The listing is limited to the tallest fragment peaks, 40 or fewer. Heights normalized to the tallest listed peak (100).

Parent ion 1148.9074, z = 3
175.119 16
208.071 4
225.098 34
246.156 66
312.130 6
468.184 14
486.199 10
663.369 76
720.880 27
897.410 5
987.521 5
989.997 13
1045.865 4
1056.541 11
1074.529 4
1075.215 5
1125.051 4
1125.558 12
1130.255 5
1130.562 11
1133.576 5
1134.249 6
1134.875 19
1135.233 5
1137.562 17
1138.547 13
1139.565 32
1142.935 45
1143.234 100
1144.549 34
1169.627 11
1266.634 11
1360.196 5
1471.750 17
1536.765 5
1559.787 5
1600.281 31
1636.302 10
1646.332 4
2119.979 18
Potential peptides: {"SHSSSPQSVLWNRPQPSEDRLPSQQGLAEAR": 0.90}
Mods: none
Calculated mass: 3443.6930 Da
Intensity explained: 64%
Organism: Homo sapiens
Neutral mass: 3443.700 Da
Residues whose order the peaks leave open: S1-H2, P6-V9, L10-R13, P14-E18, P22-E29
Interpreted peaks: 175.119 is y1, 246.156 is y2, 1056.541 is y10, 1169.627 is y11, 663.369 is y12^2, 720.880 is y13^2, 989.997 is y18^2, 225.098 is b2, 312.130 is b3, 486.199 is b5, 897.410 is b9, 2119.979 is b19, 1138.547 is b20^2, 1600.281 is b29^2, 1471.750 is y26-NH3^2, 468.184 is b5-H2O, 1143.234 is precursor-NH3^3

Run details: Source species: Homo sapiens. Digested with trypsin. Fragmentation method: HCD.